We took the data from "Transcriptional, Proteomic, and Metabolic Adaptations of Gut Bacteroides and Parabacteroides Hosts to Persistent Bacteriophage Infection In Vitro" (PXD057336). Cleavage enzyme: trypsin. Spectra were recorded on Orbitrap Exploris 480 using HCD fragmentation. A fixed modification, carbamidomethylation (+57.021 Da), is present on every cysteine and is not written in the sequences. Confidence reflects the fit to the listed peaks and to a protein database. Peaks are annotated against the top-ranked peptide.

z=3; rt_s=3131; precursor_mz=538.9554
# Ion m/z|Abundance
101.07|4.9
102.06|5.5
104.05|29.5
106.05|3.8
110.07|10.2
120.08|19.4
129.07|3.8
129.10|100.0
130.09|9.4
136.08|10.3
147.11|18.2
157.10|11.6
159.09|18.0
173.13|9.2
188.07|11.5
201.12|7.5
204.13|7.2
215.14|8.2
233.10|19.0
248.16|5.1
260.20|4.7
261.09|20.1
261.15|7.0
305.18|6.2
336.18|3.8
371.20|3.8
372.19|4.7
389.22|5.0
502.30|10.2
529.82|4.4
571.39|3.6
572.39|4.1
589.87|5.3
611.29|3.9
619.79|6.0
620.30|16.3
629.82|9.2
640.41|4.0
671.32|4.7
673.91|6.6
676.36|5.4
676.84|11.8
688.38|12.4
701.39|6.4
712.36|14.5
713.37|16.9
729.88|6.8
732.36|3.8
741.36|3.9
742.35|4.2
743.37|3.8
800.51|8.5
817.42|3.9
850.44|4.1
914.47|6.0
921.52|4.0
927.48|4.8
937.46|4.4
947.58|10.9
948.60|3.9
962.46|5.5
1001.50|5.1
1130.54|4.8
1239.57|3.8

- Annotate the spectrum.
  y1 +K	147.11
y2 +N	261.15
y3 +Q	389.22
y4 +L	502.30
y5 +W	688.38
y6 +E	817.42
y7 +P	914.47
y8 +S	1001.50
y9 +E	1130.54
y10²⁺ +K	629.82
y12²⁺ +TV	729.88
b2 +GV	157.10
b7	701.39
b9 +PE	927.48
y1-NH3	130.09
y3-H2O	371.20
y3-NH3	372.19
y5-NH3²⁺	336.18
a2	129.10
internal VT-CO	173.13
internal VT	201.12
Q immonium	101.07
E immonium	102.06
W immonium	159.09

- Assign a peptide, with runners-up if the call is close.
  GVTVKESPEWLQNK (99%)

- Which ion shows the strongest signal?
  The ion a2 accounts for m/z 129.10: the first 2 residues (GV), charge 1+, minus CO.